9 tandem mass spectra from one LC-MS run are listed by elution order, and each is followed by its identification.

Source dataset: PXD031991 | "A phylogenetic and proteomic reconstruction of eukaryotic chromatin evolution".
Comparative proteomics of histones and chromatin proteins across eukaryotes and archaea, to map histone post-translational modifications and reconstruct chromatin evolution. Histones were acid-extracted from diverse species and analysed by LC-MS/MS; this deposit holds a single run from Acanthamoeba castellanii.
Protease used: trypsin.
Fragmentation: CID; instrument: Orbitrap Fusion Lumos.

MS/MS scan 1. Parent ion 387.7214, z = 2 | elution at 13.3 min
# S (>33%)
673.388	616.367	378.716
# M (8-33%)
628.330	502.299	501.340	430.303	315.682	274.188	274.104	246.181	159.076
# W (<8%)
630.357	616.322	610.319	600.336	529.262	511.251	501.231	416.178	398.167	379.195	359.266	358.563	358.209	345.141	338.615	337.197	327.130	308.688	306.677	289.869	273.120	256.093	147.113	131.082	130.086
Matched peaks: y1 +K (147.113), y2 +V (246.181), y3 +I (359.266), y4 +A (430.303), y5 +A (501.340), y6 +D (616.367), y6^2 (308.688), y7 +G (673.388), y7^2 (337.197), b2 +TG (159.076), b3 +D (274.104), b4 +A (345.141), b5 +A (416.178), b6 +I (529.262), b7 +V (628.330), y1-NH3 (130.086), b3-H2O (256.093), b4-H2O (327.130), b5-H2O (398.167), b6-H2O (511.251), b7-H2O (610.319), a2 (131.082), a7 (600.336), parent-H2O^2 (378.716)
First choice: TGDAAIVK
Confidence in the match: 99%
Mods: none
Elemental formula: C33H59N9O12
Calculated mass: 773.4283 Da
Intensity explained: 85%
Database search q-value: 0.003
Protein match: Elongation factor 1-alpha (ef1a, A0A060HQ54)
Stretches of unproven order: none

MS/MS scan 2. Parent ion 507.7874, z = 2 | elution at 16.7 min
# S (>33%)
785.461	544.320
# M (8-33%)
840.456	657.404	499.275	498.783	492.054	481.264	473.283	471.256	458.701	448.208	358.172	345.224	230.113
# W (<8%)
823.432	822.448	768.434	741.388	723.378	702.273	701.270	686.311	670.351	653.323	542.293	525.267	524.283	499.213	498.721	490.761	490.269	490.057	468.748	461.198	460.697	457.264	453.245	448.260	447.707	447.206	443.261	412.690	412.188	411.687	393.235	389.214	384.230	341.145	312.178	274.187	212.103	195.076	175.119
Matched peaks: y1 +R (175.119), y2 +V (274.187), y3 +A (345.224), y4 +Q (473.283), y5 +A (544.320), y6 +I (657.404), y7 +Q (785.461), y7^2 (393.235), y8^2 +Q (457.264), b2 +TQ (230.113), b3 +Q (358.172), b4 +I (471.256), b5 +A (542.293), b6 +Q (670.351), b7 +A (741.388), b8 +V (840.456), y7-NH3 (768.434), b2-H2O (212.103), b3-NH3 (341.145), b4-H2O (453.245), b5-H2O (524.283), b5-NH3 (525.267), b6-NH3 (653.323), b7-H2O (723.378), b8-H2O (822.448), b8-NH3 (823.432), a4 (443.261), parent-H2O^2 (498.783), parent-NH3^2 (499.275)
First choice: TQQIAQAVR
Confidence in the match: 99%
Mods: none
Elemental formula: C42H75N15O14
Calculated mass: 1013.5618 Da
Intensity explained: 73%
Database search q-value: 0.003
Protein match: DUF541 domain-containing protein (NVIE_006880, A0A060HH59)
Stretches of unproven order: none

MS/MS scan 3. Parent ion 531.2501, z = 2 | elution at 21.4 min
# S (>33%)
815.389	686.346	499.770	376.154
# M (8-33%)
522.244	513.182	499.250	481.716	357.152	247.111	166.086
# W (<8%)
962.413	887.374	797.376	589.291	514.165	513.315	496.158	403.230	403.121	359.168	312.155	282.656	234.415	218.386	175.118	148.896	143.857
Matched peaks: y1 +R (175.118), y3 +LD (403.230), y5 +GE (589.291), y6 +P (686.346), y7 +E (815.389), y8^2 +M(ox) (481.716), b2 +VM(ox) (247.111), b3 +E (376.154), b8 (887.374), y7-H2O (797.376), b3-CH4SO (312.155), parent-CH4SO^2 (499.250), parent-H2O^2 (522.244)
First choice: VM(ox)EPGELDR
Confidence in the match: 99%
Mods: oxidation on M2
Elemental formula: C43H72N12O17S
Calculated mass: 1060.4859 Da
Intensity explained: 66%
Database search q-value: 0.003
Protein match: Large ribosomal subunit protein uL1 (rpl1p, A0A060HL59)
Stretches of unproven order: G5-E6, L7-D8

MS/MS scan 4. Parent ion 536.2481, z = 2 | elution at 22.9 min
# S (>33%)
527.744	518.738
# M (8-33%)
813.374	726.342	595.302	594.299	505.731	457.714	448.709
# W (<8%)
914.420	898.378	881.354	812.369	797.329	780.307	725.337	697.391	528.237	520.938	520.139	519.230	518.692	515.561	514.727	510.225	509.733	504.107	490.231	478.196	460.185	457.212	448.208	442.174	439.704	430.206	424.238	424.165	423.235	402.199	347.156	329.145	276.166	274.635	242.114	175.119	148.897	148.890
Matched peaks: y1 +R (175.119), y2 +T (276.166), y3 +F (423.235), y5 +GN (594.299), y6 +M (725.337), y7 +S (812.369), y8^2 +T (457.212), b4 (347.156), b5 +M (478.196), y8-H2O^2 (448.208), b3-H2O (242.114), b4-H2O (329.145), b5-H2O (460.185)
First choice: GTTSMGNFTR
Confidence in the match: 99%
Mods: none
Elemental formula: C43H70N14O16S
Calculated mass: 1070.4815 Da
Intensity explained: 16%
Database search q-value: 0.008
Protein match: Large ribosomal subunit protein eL37 (rpl37e, A0A060HIF8)
Stretches of unproven order: G1-T2, G6-N7

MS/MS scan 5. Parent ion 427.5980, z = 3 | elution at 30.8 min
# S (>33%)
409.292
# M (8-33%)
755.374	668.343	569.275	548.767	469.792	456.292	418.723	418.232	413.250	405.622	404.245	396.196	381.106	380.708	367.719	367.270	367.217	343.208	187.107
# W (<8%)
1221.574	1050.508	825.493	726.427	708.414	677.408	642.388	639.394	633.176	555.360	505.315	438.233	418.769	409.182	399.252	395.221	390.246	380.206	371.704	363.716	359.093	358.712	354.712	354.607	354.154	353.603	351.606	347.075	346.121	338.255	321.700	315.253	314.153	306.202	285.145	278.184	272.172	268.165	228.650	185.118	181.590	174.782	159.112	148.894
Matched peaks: y2 +PR (272.172), y3 +A (343.208), y4 +I (456.292), y4^2 (228.650), y5 +V (555.360), y5^2 (278.184), y6 +S (642.388), y6^2 (321.700), b6 (639.394), b7 +S (726.427), b7^2 (363.716), b8 +V (825.493), b8^2 (413.250), b9^2 +I (469.792), b10^2 +A (505.315), b7-H2O (708.414), b7-H2O^2 (354.712), b8-H2O^2 (404.245)
First choice: VRNIGVSVIAPR
Confidence in the match: 90%
Mods: none
Elemental formula: C56H101N19O15
Calculated mass: 1279.7725 Da
Intensity explained: 25%
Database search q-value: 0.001
Protein match: Small ribosomal subunit protein uS17 (rps17p, A0A060HH64)
Stretches of unproven order: V1-V6, P11-R12

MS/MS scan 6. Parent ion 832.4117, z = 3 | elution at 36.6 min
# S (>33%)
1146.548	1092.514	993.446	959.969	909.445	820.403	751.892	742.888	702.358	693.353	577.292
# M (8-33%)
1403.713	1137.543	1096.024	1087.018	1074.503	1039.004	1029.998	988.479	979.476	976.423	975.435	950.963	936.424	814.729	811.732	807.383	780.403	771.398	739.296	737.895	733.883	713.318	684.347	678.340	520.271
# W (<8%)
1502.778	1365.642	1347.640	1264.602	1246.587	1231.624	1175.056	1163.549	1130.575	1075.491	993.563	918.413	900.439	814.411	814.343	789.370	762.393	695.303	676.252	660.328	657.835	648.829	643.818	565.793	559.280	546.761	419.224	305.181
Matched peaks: y3 +TGK (305.181), y4 +N (419.224), y5 +T (520.271), y6 +G (577.292), y7 +T (678.340), y8 +E (807.383), y9 +E (936.424), y10 +G (993.446), y11 +V (1092.514), y11^2 (546.761), y12 +A (1163.549), y13 +T (1264.602), y14 +T (1365.642), b5 (559.280), b11 (1130.575), b11^2 (565.793), b12 +T (1231.624), b14 +TA (1403.713), b14^2 (702.358), b15 +V (1502.778), b15^2 (751.892), b16^2 +G (780.403), b18^2 +EE (909.445), b19^2 +T (959.969), b20^2 +G (988.479), b21^2 +T (1039.004), b22^2 +N (1096.024), b23^2 +T (1146.548), b24^2 +G (1175.056), y7-H2O (660.328), y8-H2O (789.370), y9-H2O (918.413), y10-H2O (975.435), y10-NH3 (976.423), y11-H2O (1074.503), y11-NH3 (1075.491), y13-H2O (1246.587), y14-H2O (1347.640), b13-H2O^2 (657.835), b14-H2O^2 (693.353), b15-H2O^2 (742.888), b16-H2O^2 (771.398), b18-H2O^2 (900.439), b19-H2O^2 (950.963), b20-H2O^2 (979.476), b21-H2O^2 (1029.998), b22-H2O^2 (1087.018), b23-H2O^2 (1137.543)
First choice: VTSDRSGVNTLTTAVGEETGTNTGK
Confidence in the match: 99%
Mods: none
Elemental formula: C100H171N31O43
Calculated mass: 2494.2147 Da
Intensity explained: 83%
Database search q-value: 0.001
Protein match: Uncharacterized protein (NVIE_016740, A0A060HS03)
Stretches of unproven order: V1-R5, S6-L11

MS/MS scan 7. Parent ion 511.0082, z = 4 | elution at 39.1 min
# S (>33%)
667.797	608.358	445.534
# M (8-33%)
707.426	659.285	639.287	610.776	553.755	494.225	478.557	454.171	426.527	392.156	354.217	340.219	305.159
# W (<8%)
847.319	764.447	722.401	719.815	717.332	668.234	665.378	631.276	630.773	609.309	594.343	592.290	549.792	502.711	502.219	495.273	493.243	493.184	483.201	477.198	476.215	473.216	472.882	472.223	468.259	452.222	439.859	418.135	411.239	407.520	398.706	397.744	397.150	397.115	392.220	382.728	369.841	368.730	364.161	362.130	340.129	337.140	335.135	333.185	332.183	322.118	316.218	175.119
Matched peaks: y1 +R (175.119), y7^2 (398.706), y8^2 +M(ox) (472.223), y9^2 +Y (553.755), y10^2 +N (610.776), y10^3 (407.520), y11^2 +G (639.287), y11^3 (426.527), y12^2 +G (667.797), y12^3 (445.534), y13^2 +V (717.332), y13^3 (478.557), b4 (495.273), b5 +L (608.358), b6 +V (707.426), b6^2 (354.217), b7 +G (764.447), b7^2 (382.728), b8^2 +G (411.239), b9^2 +N (468.259), b10^2 +Y (549.792), y11-NH3^2 (630.773), y12-NH3^2 (659.285), int(GNY) (335.135), int(GGNY) (392.156), y11-NH3^2 iso1 (631.276)
First choice: IHLMLVGGNYM(ox)GNHELAR
Confidence in the match: 99%
Mods: oxidation on M11
Elemental formula: C88H141N27O25S2
Calculated mass: 2040.0033 Da
Intensity explained: 75%
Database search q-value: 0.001
Protein match: Uncharacterized protein (NVIE_014250, A0A060HK41)
Stretches of unproven order: I1-M4, G12-A17

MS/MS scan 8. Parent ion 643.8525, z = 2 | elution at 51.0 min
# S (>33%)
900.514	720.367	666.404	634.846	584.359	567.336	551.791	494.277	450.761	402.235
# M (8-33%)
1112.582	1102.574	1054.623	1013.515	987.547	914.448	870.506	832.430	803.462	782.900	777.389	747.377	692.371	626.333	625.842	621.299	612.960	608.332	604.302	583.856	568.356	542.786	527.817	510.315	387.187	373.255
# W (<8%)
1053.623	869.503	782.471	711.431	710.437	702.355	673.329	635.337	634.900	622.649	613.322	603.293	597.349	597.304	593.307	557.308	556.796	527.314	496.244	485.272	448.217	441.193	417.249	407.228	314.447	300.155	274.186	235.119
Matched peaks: y2 +VR (274.186), y3 +V (373.255), y4 +H (510.315), y5 +G (567.336), y6 +V (666.404), y7 +H (803.462), y7^2 (402.235), y8 +P (900.514), y8^2 (450.761), y9 +S (987.547), y9^2 (494.277), y10 +D (1102.574), y10^2 (551.791), y11^2 +L (608.332), b3 +ALD (300.155), b4 +S (387.187), b6 +PH (621.299), b7 +V (720.367), b8 +G (777.389), b9 +H (914.448), b10 +V (1013.515), b11 +V (1112.582), b11^2 (556.796), y9-H2O^2 (485.272), y10-H2O^2 (542.786), b6-H2O (603.293), b7-H2O (702.355), a6 (593.307), a7 (692.371), parent-H2O^2 (634.846), parent-NH3^2 (635.337), int(PH) (235.119)
First choice: ALDSPHVGHVVR
Confidence in the match: 99%
Mods: none
Elemental formula: C56H91N19O16
Calculated mass: 1285.6891 Da
Intensity explained: 74%
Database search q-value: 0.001
Protein match: Uncharacterized protein (NVIE_010650, A0A060HNZ6)
Stretches of unproven order: none

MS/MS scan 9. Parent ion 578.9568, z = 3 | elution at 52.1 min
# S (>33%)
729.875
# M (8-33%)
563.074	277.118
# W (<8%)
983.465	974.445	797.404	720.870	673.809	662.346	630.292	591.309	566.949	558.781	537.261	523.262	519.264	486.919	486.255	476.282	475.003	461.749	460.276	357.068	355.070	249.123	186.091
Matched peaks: y4 (476.282), y5 +D (591.309), y6 +A (662.346), y13^2 (729.875), y13^3 (486.919), b2 +FE (277.118), b8 (974.445), b9^2 +V (537.261), b11^2 +AD (630.292), b12^2 +S (673.809), y13-H2O^2 (720.870), a2 (249.123), int(DKLE) (486.255)
First choice: FEPDKLEDVADSITR
Confidence in the match: 90%
Mods: none
Elemental formula: C75H119N19O28
Calculated mass: 1733.8472 Da
Intensity explained: 81%
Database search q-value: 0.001
Protein match: Large ribosomal subunit protein eL19 (rpl19e, A0A060HKY7)
Stretches of unproven order: F1-E2, P3-D8, I13-R15